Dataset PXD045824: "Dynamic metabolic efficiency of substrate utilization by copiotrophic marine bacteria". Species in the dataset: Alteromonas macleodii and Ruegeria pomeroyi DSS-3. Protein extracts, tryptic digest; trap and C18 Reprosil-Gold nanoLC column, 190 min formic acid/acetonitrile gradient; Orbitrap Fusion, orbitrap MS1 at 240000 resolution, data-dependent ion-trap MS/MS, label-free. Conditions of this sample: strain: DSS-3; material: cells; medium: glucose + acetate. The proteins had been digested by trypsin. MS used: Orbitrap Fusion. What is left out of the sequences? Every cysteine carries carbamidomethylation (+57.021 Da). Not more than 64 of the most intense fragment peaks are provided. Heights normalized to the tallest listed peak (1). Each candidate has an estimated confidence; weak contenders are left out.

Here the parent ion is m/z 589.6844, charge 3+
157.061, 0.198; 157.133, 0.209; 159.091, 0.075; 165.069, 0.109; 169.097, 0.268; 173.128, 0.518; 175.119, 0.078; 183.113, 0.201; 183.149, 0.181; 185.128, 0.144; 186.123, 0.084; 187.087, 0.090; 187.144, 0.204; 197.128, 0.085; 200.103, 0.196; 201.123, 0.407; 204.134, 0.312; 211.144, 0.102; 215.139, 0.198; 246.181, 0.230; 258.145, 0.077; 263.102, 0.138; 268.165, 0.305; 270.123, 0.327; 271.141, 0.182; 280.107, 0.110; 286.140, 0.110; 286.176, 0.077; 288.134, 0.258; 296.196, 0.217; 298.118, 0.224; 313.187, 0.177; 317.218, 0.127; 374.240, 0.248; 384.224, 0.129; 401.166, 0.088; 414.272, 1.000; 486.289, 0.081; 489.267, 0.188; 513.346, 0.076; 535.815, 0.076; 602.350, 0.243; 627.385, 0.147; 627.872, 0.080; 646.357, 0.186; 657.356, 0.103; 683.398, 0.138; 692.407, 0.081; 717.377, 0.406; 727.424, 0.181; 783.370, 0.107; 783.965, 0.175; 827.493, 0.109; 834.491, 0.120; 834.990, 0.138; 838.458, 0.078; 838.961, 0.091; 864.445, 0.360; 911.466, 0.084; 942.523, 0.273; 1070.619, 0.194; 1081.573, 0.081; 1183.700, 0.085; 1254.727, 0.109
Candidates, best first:
- VTLAQALKDSLNVPAVK (confidence 99%)
Modifications: none; Bonds covered: 13 of 16; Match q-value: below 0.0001; From protein: peptidoglycan glycosyltransferase (SPO3725, Q5LM39); Protein positions: 555-571; Protein's organism: Ruegeria pomeroyi; Residues the ladder does not order: A4-Q5, S10-L11, V16-K17
Fragment assignments: y2 = 246.181 | y3 = 317.218 | y4 = 414.272 | y5 = 513.346 | y6 = 627.385 | y8 = 827.493 | y9 = 942.523 | y10 = 1070.619 | y10++ = 535.815 | y11 = 1183.700 | y12++ = 627.872 | y14++ = 727.424 | y15++ = 783.965 | y16++ = 834.491 | b2 = 201.123 | y13-NH3++ = 683.398 | b2-H2O = 183.113 | b3-H2O = 296.196 | a2 = 173.128 | int. VPA = 268.165 | int. AQA = 271.141 | int. TLA = 286.176 | int. LAQ = 313.187 | int. LAQA = 384.224 | y16++ isotope = 834.990
Further peaks fit a co-eluting peptide: EWFDLDGIGK (2+), giving y2 = 204.134 | y4 = 374.240 | y5 = 489.267 | y6 = 602.350 | y7 = 717.377 | y8 = 864.445